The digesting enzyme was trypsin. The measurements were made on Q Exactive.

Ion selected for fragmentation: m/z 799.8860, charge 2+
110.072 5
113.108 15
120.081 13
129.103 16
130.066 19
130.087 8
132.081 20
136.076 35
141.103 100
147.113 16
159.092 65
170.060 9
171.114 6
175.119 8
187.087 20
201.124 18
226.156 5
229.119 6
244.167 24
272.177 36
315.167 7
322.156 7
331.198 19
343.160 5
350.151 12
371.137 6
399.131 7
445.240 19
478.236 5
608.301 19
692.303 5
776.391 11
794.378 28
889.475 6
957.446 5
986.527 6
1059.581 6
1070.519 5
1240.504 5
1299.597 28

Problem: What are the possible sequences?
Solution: IWGGDLYWYNSPK
Confidence in the match: high

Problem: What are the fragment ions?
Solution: 159.092 = immonium W | 272.177 = a2 | 136.076 = immonium Y | 794.378 = y6 | 1299.597 = y11 | 244.167 = y2 | 331.198 = y3 | 445.240 = y4 | 608.301 = y5 | 201.124 = internal-DL-CO | 147.113 = y1 | 129.103 = y1-H2O | 350.151 = internal-YW | 130.087 = y1-NH3 | 322.156 = internal-YW-CO | 229.119 = internal-DL | 226.156 = y2-H2O | 957.446 = y7 | 343.160 = internal-GGDL | 1070.519 = y8

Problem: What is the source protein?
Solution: TDP-N-acetylfucosamine:lipid II N-acetylfucosaminyltransferase (TPHV1_10082, A0A0B7GPC7, Treponema phagedenis), residues 101 to 113.

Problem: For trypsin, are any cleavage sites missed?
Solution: None.